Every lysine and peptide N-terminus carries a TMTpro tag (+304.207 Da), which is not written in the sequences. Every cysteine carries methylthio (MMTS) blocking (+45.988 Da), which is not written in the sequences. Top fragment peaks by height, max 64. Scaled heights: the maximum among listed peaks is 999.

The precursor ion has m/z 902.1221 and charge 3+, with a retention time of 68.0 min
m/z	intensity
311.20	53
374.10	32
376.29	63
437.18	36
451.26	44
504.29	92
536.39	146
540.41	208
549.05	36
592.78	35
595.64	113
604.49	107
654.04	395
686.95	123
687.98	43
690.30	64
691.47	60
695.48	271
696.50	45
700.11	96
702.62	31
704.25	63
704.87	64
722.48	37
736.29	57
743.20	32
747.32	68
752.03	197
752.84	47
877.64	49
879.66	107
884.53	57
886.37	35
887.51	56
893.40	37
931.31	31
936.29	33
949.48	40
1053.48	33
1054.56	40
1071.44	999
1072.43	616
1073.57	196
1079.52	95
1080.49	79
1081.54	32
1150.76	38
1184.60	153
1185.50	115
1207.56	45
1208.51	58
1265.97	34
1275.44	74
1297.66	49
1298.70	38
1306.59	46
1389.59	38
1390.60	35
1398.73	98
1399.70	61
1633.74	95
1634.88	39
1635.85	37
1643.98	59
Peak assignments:
- y9+, 1071.44
- y9+ 13C, 1072.43
- b10-H2O++, 695.48
- b7++, 540.41
- b11-H2O++, 752.03
- y10+, 1184.60
- y9++, 536.39
- y10+ 13C, 1185.50
- b8++, 604.49
- y12+, 1398.73
- y12++, 700.11
- b7+, 1079.52
- b12+, 1633.74
- b2+, 504.29
- b7+ 13C, 1080.49
- b4+, 747.32
- b3+, 690.30
- b1+, 376.29
- b10++, 704.25
- y12+ 13C, 1399.70
- y6+, 736.29
- y5++, 311.20
- y11+, 1297.66
- b9+, 1306.59
- b8+, 1207.56
- b12+ 13C, 1634.88
- b18++, 1150.76
- y11+ 13C, 1298.70
- y7++, 437.18
- y10++, 592.78
- y9-H2O+, 1053.48
Candidate: AQWGSNMQVTLIPTHDSEVMR
Certainty: 99%
Monoisotopic mass: 2703.3433 Da | Intensity explained: 66% | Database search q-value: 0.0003 | Order not fixed by the main ion series: S5-M7, P13-T14, S17-E18, V19-R21

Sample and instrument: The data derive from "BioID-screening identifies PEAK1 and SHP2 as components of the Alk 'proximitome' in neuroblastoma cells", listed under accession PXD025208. Taxon: Homo sapiens. Recorded for this sample: strain: neuroblastoma cell line expressing inducible ALK-BirA*; material: cells; extract: streptavidin pull-down of biotinylated proteins. Peptides were generated by digestion with trypsin. The instrument in this experiment was Orbitrap Fusion Lumos; ions were fragmented by CID. MS2 resolution: low (0.5 m/z tolerance).